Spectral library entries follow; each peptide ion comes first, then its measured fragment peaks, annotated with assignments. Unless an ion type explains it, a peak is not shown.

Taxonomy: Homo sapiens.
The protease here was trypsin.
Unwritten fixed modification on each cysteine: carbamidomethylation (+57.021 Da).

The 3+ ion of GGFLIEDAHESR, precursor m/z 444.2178
(120.081, 100) immonium F
(175.119, 6) y1
(177.103, 5) GF-CO internal
(199.181, 21) LI-CO internal
(205.098, 2) GF internal
(215.140, 9) IE-CO internal
(227.177, 4) LI internal
(233.166, 8) FL-CO internal
(243.134, 5) IE internal
(245.078, 2) ED internal
(261.159, 3) FL internal
(262.119, 14) b3
(262.152, 11) y2
(347.208, 1) a4
(375.203, 2) b4
(391.194, 10) y3
(429.199, 1) IEDA internal
(528.253, 24) y4
(599.290, 29) y5
(697.293, 1) y6-NH3
(714.315, 44) y6
(825.349, 29) y7-H2O
(843.358, 68) y7
(938.433, 2) y8-H2O
(956.444, 35) y8
(1069.525, 9) y9
Estimated probability: 99%

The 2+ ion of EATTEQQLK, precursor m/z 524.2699
(129.102, 77) y1-H2O
(130.086, 53) y1-NH3
(147.113, 100) y1
(173.093, 78) a2
(183.076, 43) b2-H2O
(201.089, 37) b2
(260.199, 23) y2
(371.232, 20) y3-NH3
(388.257, 17) y3
(499.292, 33) y4-NH3
(516.317, 41) y4
(627.349, 26) y5-H2O
(645.355, 88) y5
(746.406, 100) y6
(847.445, 85) y7
Estimated probability: 99%